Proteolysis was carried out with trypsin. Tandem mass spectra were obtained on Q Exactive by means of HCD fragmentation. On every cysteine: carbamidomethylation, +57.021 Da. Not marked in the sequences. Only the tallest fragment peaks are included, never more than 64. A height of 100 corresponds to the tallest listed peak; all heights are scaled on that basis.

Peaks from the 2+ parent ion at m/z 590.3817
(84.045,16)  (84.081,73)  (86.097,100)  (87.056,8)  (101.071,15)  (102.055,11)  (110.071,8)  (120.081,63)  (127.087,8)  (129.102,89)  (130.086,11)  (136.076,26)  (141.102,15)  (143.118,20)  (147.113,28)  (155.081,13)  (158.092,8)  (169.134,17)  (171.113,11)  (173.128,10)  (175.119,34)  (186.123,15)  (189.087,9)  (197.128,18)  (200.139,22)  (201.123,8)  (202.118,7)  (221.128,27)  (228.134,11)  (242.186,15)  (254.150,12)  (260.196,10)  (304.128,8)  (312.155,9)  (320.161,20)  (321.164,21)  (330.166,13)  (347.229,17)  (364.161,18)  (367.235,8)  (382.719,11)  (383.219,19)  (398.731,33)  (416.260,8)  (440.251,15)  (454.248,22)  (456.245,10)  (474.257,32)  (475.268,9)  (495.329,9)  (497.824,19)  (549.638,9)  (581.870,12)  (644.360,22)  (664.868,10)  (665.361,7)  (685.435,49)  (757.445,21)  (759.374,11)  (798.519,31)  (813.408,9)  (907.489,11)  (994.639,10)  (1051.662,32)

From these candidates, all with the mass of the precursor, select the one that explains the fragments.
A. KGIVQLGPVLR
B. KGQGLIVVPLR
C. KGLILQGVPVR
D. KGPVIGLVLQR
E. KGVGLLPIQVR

Option D, KGPVIGLVLQR.

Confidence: confident
Fragment ions:
mz,ion
86.097,L/I immonium
84.081,K-NH3 immonium
685.435,y6
175.119,y1
1051.662,y10
798.519,y7
497.824,y9++
84.045,Q-NH3 immonium
186.123,b2
101.071,Q immonium
581.870,precursor-NH3++
254.150,internal GPV
994.639,y9
495.329,b5
158.092,y1-NH3
416.260,y3
367.235,internal GPVI